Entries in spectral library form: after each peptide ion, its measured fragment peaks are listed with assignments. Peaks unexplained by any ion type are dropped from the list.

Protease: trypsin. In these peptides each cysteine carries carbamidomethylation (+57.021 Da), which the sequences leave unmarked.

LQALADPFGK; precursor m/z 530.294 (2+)
84.04 ... 8 "imm. Q-NH3"
84.08 ... 8 "imm. K-NH3"
86.10 ... 69 "imm. L/I"
120.08 ... 10 "imm. F"
129.10 ... 13 "y(1)-H2O"
130.08 ... 8 "y(1)-NH3"
147.11 ... 8 "y(1)"
185.13 ... 12 "int(AL)"
186.13 ... 8 "y(2)-H2O"
204.13 ... 29 "y(2)"
217.13 ... 24 "int(PF-CO)"
225.12 ... 15 "b(2)-NH3"
242.15 ... 34 "b(2)"
245.13 ... 15 "int(PF)"
300.16 ... 10 "int(LAD)"
302.15 ... 8 "int(PFG)"
351.20 ... 17 "y(3)"
409.25 ... 7 "b(4)-NH3"
430.25 ... 12 "y(4)-H2O"
448.26 ... 100 "y(4)"
563.29 ... 10 "y(5)"
616.32 ... 3 "y(6)-H2O"
634.34 ... 21 "y(6)"
747.40 ... 5 "y(7)"
818.45 ... 23 "y(8)"
929.49 ... 7 "y(9)-NH3"
ID confidence: 99%

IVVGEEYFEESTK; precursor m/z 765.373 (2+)
84.08 ... 27 "imm. K-NH3"
86.10 ... 80 "imm. L/I"
102.05 ... 27 "imm. E"
129.10 ... 27 "y(1)-H2O"
185.16 ... 100 "a(2)"
213.16 ... 27 "b(2)"
406.16 ... 27 "int(FEE)"
464.22 ... 27 "y(4)"
581.24 ... 13 "y(9)²⁺"
593.30 ... 13 "y(5)"
903.44 ... 13 "y(7)"
1032.44 ... 13 "y(8)"
1218.54 ... 40 "y(10)"
1299.56 ... 7 "y(11)-H2O"
1317.58 ... 20 "y(11)"
1416.63 ... 7 "y(12)"
ID confidence: 99%

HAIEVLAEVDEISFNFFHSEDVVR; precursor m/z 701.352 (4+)
86.09 ... 100 "imm. L/I"
110.07 ... 77 "a(1)"
209.10 ... 61 "b(2)"
226.12 ... 61 "b(4)²⁺"
304.17 ... 88 "b(3)-H2O"
373.26 ... 54 "y(3)"
423.24 ... 38 "b(8)-H2O²⁺"
451.24 ... 84 "b(4)"
522.32 ... 46 "a(5)"
550.31 ... 85 "b(5)"
625.30 ... 31 "y(10)²⁺"
663.38 ... 62 "b(6)"
704.36 ... 54 "y(6)"
734.44 ... 54 "b(7)"
824.42 ... 23 "y(7)-NH3"
841.43 ... 100 "y(7)"
863.47 ... 62 "b(8)"
988.50 ... 31 "y(8)"
1026.47 ... 8 "y(17)-NH3²⁺"
1135.58 ... 15 "y(9)"
1206.63 ... 15 "b(11)"
1232.55 ... 15 "y(10)-NH3"
1249.62 ... 61 "y(10)"
1483.75 ... 23 "y(12)"
ID confidence: 98%

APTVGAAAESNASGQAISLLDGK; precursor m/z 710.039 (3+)
84.05 ... 58 "imm. E-H2O"
84.08 ... 50 "imm. K-NH3"
86.10 ... 79 "imm. L/I"
141.10 ... 36 "a(2)"
204.13 ... 100 "y(2)"
252.13 ... 43 "b(3)-H2O"
270.14 ... 36 "b(3)"
273.12 ... 36 "int(SNA)"
301.14 ... 43 "y(3)-H2O"
319.17 ... 64 "y(3)"
414.23 ... 36 "y(4)-H2O"
429.24 ... 29 "int(SLLD)"
432.24 ... 36 "y(4)"
479.27 ... 36 "b(6)-H2O"
545.33 ... 50 "y(5)"
550.30 ... 43 "b(7)-H2O"
568.30 ... 29 "b(7)"
621.33 ... 36 "b(8)-H2O"
632.39 ... 51 "y(6)"
639.36 ... 79 "b(8)"
745.46 ... 71 "y(7)"
768.40 ... 36 "b(9)"
816.49 ... 29 "y(8)"
951.49 ... 14 "b(11)-H2O"
969.46 ... 21 "b(11)"
1023.50 ... 14 "b(12)-NH3"
ID confidence: 99%

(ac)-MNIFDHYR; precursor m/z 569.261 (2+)
86.10 ... 100 "imm. L/I"
110.07 ... 56 "imm. H"
174.06 ... 31 "b(1)"
175.12 ... 50 "y(1)"
288.10 ... 25 "b(2)"
400.16 ... 19 "int(FDH)"
475.25 ... 94 "y(3)"
590.26 ... 19 "y(4)"
737.36 ... 25 "y(5)"
ID confidence: 99%

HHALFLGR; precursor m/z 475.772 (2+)
110.07 ... 78 "imm. H"
275.12 ... 43 "b(2)"
332.19 ... 28 "int(ALF)"
345.22 ... 14 "y(3)"
407.24 ... 21 "y(7)²⁺"
492.30 ... 21 "y(4)"
605.38 ... 28 "y(5)"
676.42 ... 100 "y(6)"
813.48 ... 21 "y(7)"
ID confidence: 99%